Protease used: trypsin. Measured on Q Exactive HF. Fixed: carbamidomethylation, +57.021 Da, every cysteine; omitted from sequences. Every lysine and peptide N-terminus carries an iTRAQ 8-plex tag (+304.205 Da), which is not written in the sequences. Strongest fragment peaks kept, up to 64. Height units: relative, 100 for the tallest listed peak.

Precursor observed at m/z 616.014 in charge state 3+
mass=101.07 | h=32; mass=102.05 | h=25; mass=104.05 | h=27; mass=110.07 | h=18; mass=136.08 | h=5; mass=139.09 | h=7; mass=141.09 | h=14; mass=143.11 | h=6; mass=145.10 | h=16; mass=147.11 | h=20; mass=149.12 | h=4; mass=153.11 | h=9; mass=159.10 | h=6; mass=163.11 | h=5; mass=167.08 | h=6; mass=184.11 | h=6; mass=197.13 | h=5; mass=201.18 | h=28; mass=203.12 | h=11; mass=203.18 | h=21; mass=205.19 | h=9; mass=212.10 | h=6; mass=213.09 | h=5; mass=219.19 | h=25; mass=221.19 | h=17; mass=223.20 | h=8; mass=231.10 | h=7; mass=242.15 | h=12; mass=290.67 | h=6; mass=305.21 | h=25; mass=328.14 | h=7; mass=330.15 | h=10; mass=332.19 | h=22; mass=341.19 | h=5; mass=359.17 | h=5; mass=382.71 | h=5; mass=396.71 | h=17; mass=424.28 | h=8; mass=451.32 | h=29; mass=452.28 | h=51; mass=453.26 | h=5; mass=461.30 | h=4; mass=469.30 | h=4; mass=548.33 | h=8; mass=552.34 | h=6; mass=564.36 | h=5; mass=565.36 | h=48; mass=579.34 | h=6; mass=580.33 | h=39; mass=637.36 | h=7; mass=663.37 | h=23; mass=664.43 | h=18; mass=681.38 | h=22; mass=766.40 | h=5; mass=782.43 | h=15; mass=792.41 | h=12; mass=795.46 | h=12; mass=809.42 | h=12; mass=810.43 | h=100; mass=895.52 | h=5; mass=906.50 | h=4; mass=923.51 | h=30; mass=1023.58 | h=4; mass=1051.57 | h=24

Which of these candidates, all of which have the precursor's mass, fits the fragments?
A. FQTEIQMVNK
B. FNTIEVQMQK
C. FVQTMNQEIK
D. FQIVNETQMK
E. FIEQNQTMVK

Answer: A

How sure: 99%
Identified fragments: Q immonium = 101.07, E immonium = 102.05, M immonium = 104.05, int TE-H2O = 213.09, int TE = 231.10, int IQ = 242.15, intact tag = 305.21, a1 = 424.28, y1 = 451.32, b1 = 452.28, y2-NH3 = 548.33, a2 = 552.34, y2 = 565.36, b2 = 580.33, b3-H2O = 663.37, y3 = 664.43, b3 = 681.38, a4 = 782.43, b4-H2O = 792.41, y4 = 795.46, b4 = 810.43, a5 = 895.52, y5-NH3 = 906.50, b5 = 923.51, a6 = 1023.58, b6 = 1051.57